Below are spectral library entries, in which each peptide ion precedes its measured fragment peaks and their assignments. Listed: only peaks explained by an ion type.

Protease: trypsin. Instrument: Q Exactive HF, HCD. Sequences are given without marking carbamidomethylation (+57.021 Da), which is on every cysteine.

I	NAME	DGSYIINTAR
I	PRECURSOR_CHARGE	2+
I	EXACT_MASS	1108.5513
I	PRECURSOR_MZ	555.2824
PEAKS
[136.076,49] Imm-Y
[145.060,3] a2
[173.056,14] b2
[175.119,12] y1
[223.106,8] internal SY-CO
[228.135,3] internal IN
[232.092,7] a3
[233.091,2] internal SY-H2O
[242.077,15] b3-H2O
[251.102,7] internal SY
[260.087,30] b3
[347.203,6] y3
[405.140,18] b4-H2O
[423.150,10] b4
[461.247,42] y4
[508.237,4] a5
[536.238,3] b5
[557.304,4] y5-NH3
[574.331,100] y5
[670.392,2] y6-NH3
[687.415,70] y6
[850.474,27] y7
[937.503,4] y8
Confidence: 99%

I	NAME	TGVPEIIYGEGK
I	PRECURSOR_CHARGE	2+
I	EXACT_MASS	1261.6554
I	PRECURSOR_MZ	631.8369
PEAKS
[129.103,30] y1-H2O
[136.076,25] Imm-Y
[147.113,12] y1
[157.097,7] internal GV
[159.077,27] b2
[186.124,7] y2-H2O
[199.108,10] internal PE-CO
[204.135,7] y2
[227.103,30] internal PE
[258.145,22] b3
[340.188,13] internal PEI
[390.200,8] y4
[503.264,73] y9²⁺
[553.261,27] y5
[666.346,11] y6
[779.435,32] y7
[908.464,11] y8
[1005.521,100] y9
Confidence: 99%

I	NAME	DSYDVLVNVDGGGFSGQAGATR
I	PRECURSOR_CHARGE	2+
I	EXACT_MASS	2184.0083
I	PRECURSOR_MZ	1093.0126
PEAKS
[136.076,14] Imm-Y
[175.119,9] y1
[203.066,5] b2
[213.160,5] internal VL
[215.103,3] internal DV
[276.166,12] y2
[279.098,5] internal YD
[328.186,9] internal DVL
[347.203,4] y3
[348.117,5] b3-H2O
[366.130,13] b3
[378.166,3] internal YDV
[404.225,23] y4
[427.253,4] internal DVLV
[463.146,8] b4-H2O
[465.195,8] internal SYDV
[475.257,18] y5
[481.156,61] b4
[552.232,16] a5
[562.211,17] b5-H2O
[580.224,60] b5
[660.337,16] y7
[665.315,5] a6
[675.297,18] b6-H2O
[693.308,43] b6
[747.369,23] y8
[774.369,4] b7-H2O
[792.376,19] b7
[877.408,3] y9-NH3
[889.390,4] b8-NH3
[894.441,4] y9
[906.420,4] b8
[1005.490,14] b9
[1008.489,10] y11
[1065.509,46] y12
[1180.535,69] y13
[1279.605,27] y14
[1375.640,4] y15-H2O
[1393.642,100] y15
[1492.721,35] y16
[1605.803,20] y17
Confidence: 99%